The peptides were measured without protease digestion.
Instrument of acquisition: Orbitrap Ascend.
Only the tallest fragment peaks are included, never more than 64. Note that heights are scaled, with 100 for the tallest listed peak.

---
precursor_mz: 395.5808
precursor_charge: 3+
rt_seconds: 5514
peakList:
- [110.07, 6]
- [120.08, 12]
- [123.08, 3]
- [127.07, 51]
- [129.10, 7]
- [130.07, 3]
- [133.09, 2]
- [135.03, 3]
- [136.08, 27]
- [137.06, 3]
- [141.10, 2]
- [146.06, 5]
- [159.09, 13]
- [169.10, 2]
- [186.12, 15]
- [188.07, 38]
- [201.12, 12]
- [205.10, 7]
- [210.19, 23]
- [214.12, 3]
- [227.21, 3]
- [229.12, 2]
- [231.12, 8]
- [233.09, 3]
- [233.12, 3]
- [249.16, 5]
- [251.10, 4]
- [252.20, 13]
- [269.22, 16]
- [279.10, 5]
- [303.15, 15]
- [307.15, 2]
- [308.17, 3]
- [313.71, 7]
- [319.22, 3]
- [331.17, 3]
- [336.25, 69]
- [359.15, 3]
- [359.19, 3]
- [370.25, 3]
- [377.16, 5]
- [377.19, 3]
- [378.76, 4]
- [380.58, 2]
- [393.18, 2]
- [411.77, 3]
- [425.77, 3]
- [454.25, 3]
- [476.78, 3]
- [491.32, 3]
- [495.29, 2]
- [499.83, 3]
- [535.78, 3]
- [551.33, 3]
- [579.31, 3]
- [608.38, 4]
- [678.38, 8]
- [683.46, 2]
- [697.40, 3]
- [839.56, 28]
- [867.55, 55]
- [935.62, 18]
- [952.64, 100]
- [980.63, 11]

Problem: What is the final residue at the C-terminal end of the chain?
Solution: Tryptophan (W)

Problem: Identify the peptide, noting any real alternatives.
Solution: RTLVRLQLW [99%]

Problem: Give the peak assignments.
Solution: 205.10 y1, 186.12 b3++, 313.71 b5++, 370.25 b6++, 867.55 b7, 980.63 b8, 425.77 b7-NH3++, 839.56 a7, 952.64 a8, 159.09 immonium W

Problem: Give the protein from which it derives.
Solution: Ras-related protein Rab-32 (RAB32, Q13637), residues 72 to 80.

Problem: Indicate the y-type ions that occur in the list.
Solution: y1.

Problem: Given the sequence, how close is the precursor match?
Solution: The m/z calculates to 395.5803, so the error is +1.4 ppm.